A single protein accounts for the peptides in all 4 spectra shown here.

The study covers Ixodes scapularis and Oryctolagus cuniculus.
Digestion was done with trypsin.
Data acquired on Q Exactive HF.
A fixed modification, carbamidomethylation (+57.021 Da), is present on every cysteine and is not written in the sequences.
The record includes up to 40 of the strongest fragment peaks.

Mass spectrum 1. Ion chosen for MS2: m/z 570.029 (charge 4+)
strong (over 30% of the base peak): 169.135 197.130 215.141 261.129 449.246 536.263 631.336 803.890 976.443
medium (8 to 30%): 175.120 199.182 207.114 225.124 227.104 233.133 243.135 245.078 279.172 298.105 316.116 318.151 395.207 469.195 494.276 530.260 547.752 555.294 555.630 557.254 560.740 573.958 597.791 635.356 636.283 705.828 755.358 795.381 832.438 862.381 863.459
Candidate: EIEDALPVTDREYDHVYGR (secure)
Assignments:
175.120 → y1
395.207 → y3
494.276 → y4
631.336 → y5
597.791 → y9++
705.828 → y11++
755.358 → y12++
803.890 → y13++
536.263 → y13+++
573.958 → y14+++
243.135 → b2
795.381 → y13-NH3++
225.124 → b2-H2O
469.195 → b4-H2O
215.141 → a2
169.135 → internal PV-CO
197.130 → internal PV
245.078 → internal ED
298.105 → internal EDA-H2O
316.116 → internal EDA

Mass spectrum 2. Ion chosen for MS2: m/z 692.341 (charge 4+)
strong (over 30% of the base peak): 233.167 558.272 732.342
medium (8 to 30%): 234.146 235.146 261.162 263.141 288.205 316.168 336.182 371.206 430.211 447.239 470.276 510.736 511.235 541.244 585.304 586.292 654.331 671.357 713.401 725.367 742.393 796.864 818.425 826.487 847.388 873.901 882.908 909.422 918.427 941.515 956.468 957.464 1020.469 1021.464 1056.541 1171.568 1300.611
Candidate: FIPAFNQLAATEYEDDDIKDVHSK (secure)
Assignments:
234.146 → y2
371.206 → y3
470.276 → y4
585.304 → y5
713.401 → y6
826.487 → y7
941.515 → y8
1056.541 → y9
1171.568 → y10
586.292 → y10++
1300.611 → y11
732.342 → y12++
796.864 → y13++
847.388 → y14++
882.908 → y15++
918.427 → y16++
261.162 → b2
818.425 → b7
873.901 → y15-H2O++
909.422 → y16-H2O++
233.167 → a2
316.168 → internal PAF
430.211 → internal PAFN
558.272 → internal PAFNQ
671.357 → internal PAFNQL

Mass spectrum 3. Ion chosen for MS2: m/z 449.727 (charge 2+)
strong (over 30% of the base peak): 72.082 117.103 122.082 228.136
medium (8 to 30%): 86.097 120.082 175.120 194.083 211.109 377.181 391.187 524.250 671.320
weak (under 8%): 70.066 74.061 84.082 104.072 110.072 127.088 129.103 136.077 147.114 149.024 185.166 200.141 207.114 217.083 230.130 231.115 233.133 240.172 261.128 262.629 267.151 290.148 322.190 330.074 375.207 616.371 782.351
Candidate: VQFFSDR (secure)
Assignments:
175.120 → y1
290.148 → y2
377.181 → y3
524.250 → y4
262.629 → y4++
671.320 → y5
228.136 → b2
375.207 → b3
782.351 → y6-NH3
391.187 → y6-H2O++
211.109 → b2-NH3
200.141 → a2
72.082 → imm V
120.082 → imm F

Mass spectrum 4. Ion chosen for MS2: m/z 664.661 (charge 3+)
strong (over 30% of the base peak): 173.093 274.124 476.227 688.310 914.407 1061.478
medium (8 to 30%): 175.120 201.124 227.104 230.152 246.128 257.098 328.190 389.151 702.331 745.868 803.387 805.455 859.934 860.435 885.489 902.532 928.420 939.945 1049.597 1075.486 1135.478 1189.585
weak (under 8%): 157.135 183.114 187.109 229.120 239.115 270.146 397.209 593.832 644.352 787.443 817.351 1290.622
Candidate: ICLDVTTKFPEPDWDR (secure)
Assignments:
175.120 → y1
476.227 → y3
688.310 → y5
817.351 → y6
914.407 → y7
1061.478 → y8
1290.622 → y10
745.868 → y12++
803.387 → y13++
859.934 → y14++
939.945 → y15++
274.124 → b2
246.128 → a2
183.114 → internal VT-H2O
201.124 → internal VT
227.104 → internal PE
229.120 → internal LD
230.152 → internal TK
328.190 → internal LDV
389.151 → internal CLD
860.435 → y14++ 13C

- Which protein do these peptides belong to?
  Hemelipoglycoprotein, putative (IscW_ISCW012424, B7QGE3, Ixodes scapularis).

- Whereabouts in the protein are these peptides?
  FIPAFNQLAATEYEDDDIKDVHSK (110-133), EIEDALPVTDREYDHVYGR (545-563), VQFFSDR (904-910), ICLDVTTKFPEPDWDR (923-938).

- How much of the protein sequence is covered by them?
  66/1325 residues (5%).